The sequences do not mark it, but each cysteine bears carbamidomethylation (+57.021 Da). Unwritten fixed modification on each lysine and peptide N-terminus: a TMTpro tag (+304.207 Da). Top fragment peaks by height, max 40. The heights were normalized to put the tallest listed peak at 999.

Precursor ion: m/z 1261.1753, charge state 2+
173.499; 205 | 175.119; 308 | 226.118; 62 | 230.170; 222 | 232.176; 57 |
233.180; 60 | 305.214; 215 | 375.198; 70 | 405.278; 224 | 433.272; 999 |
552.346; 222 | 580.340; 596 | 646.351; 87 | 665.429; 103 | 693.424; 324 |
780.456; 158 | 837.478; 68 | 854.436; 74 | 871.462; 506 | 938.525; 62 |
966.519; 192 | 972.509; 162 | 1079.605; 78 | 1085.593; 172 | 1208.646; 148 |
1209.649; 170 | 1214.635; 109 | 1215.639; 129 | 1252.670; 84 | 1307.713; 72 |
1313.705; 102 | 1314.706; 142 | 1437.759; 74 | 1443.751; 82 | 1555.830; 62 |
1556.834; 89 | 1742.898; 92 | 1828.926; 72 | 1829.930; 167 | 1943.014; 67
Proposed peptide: QFLSGELEVELTPQGTLAER (0.99)
Modifications: only the fixed ones; Intensity explained: 85%; From protein: Succinyl-CoA:3-ketoacid coenzyme A transferase 1, mitochondrial (Oxct1, B2GV06); Taxon: Rattus norvegicus; Precursor neutral mass: 2520.336 Da
Assigned peaks: y1 at 175.119; int. PQ at 226.118; whole tag at 305.214; y3 at 375.198; a1 at 405.278; b1 at 433.272; a2 at 552.346; b2 at 580.340; y6 at 646.351; a3 at 665.429; b3 at 693.424; b4 at 780.456; b5 at 837.478; y8-NH3 at 854.436; y8 at 871.462; a6 at 938.525; b6 at 966.519; y9 at 972.509; b7 at 1079.605; y10 at 1085.593; b8 at 1208.646; b8 isotope at 1209.649; y11 at 1214.635; y11 isotope at 1215.639; parent-NH3 2+ at 1252.670; b9 at 1307.713; y12 at 1313.705; y12 isotope at 1314.706; y14 at 1555.830; y14 isotope at 1556.834; y17 at 1828.926

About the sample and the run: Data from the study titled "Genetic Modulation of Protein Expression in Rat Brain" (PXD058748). The sample derives from Rattus norvegicus. enzyme=trypsin. Instrument used: Orbitrap Fusion. Fragmentation used: HCD.